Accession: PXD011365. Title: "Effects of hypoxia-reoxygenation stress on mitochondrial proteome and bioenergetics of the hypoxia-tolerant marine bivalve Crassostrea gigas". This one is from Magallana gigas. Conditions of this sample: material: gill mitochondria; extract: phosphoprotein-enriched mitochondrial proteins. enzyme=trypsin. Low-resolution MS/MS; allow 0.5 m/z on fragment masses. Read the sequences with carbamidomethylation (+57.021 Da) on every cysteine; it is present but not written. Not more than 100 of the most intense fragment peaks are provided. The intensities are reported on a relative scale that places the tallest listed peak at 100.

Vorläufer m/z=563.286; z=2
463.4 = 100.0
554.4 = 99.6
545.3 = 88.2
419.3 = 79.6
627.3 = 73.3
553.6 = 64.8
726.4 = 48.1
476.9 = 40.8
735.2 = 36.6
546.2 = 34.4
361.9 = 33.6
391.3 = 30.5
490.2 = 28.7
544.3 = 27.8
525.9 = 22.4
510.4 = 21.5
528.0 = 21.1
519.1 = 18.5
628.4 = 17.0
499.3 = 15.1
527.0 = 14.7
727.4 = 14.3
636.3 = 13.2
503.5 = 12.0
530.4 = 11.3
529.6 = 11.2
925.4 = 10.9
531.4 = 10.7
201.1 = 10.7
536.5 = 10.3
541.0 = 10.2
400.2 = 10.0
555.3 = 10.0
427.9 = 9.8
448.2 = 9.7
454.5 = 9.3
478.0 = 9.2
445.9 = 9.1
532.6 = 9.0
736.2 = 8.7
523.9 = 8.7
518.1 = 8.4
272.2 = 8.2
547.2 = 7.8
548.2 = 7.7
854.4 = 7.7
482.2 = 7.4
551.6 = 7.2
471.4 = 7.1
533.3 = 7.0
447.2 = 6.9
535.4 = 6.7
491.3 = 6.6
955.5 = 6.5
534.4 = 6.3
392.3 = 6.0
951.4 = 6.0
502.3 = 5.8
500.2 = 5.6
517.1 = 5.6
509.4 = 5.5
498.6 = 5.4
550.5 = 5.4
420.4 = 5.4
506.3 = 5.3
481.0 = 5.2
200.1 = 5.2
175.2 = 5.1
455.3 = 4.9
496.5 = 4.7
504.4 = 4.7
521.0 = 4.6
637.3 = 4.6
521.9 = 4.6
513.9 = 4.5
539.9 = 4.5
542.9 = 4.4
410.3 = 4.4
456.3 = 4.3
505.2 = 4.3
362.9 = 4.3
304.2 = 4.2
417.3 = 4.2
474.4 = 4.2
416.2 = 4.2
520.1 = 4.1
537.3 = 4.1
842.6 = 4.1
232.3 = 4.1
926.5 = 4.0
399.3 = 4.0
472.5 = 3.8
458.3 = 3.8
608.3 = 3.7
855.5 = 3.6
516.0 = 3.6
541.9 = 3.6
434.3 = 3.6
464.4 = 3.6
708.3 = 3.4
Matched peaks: 175.2 -> y1, 304.2 -> y2, 391.3 -> y3, 490.2 -> y4, 627.3 -> y5, 726.4 -> y6, 854.4 -> y7, 427.9 -> y7^2+, 925.4 -> y8, 463.4 -> y8^2+, 528.0 -> y9^2+, 201.1 -> b2, 272.2 -> b3, 400.2 -> b4, 499.3 -> b5, 636.3 -> b6, 735.2 -> b7, 951.4 -> b9, 708.3 -> y6-H2O, 482.2 -> b5-NH3, 554.4 -> precursor-H2O^2+, 392.3 -> y3 isotope, 491.3 -> y4 isotope, 500.2 -> b5 isotope, 628.4 -> y5 isotope, 637.3 -> b6 isotope, 727.4 -> y6 isotope, 736.2 -> b7 isotope, 855.5 -> y7 isotope, 926.5 -> y8 isotope
Hits:
1. AEAQVHVSER: 0.99
Matched intensity: 43%
Bonds covered: 9 of 9
Observed mass: 1124.557 Da
Order not fixed by the main ion series: none